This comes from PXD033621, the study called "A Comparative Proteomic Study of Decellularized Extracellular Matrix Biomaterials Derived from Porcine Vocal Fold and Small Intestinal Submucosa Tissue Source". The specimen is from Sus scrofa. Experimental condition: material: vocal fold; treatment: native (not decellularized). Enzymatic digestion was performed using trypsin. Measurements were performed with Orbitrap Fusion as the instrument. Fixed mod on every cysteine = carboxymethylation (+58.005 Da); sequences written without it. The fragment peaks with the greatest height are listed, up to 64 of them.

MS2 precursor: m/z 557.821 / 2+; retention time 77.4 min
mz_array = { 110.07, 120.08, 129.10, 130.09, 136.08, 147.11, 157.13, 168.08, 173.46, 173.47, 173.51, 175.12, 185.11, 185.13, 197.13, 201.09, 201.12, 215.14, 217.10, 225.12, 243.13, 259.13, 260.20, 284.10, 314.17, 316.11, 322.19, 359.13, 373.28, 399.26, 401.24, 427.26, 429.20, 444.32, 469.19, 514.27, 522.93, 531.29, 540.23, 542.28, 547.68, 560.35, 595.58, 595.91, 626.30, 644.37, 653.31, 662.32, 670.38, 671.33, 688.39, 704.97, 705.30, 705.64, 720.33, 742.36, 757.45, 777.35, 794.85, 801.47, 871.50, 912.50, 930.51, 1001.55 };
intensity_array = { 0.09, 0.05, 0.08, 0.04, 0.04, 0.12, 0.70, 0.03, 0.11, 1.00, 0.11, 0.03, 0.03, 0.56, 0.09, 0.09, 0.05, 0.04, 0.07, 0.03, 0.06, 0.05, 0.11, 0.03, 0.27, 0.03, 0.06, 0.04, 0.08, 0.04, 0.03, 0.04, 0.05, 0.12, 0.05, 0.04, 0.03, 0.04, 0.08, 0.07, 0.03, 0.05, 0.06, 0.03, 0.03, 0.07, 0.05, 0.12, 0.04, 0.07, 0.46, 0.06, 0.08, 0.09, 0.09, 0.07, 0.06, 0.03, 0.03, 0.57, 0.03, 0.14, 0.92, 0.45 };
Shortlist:
- LAELEDALLK: 0.99
Chemical formula: C50H87N11O17; Monoisotopic mass: 1113.6281 Da; Explained intensity: 63%; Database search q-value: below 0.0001
Fragment matches: y1-H2O at 129.10 | y1-NH3 at 130.09 | y1 at 147.11 | a2 at 157.13 | b2 at 185.13 | AE internal at 201.09 | EL-CO internal at 215.14 | EL-H2O internal at 225.12 | EL internal at 243.13 | y2 at 260.20 | b3 at 314.17 | EDA internal at 316.11 | y3 at 373.28 | a4 at 399.26 | y7²⁺ at 401.24 | b4 at 427.26 | LEDA internal at 429.20 | y4 at 444.32 | b6-H2O at 653.31 | y6-H2O at 670.38 | b6 at 671.33 | y6 at 688.39 | b7 at 742.36 | y7 at 801.47 | y8-H2O at 912.50 | y8 at 930.51 | y9 at 1001.55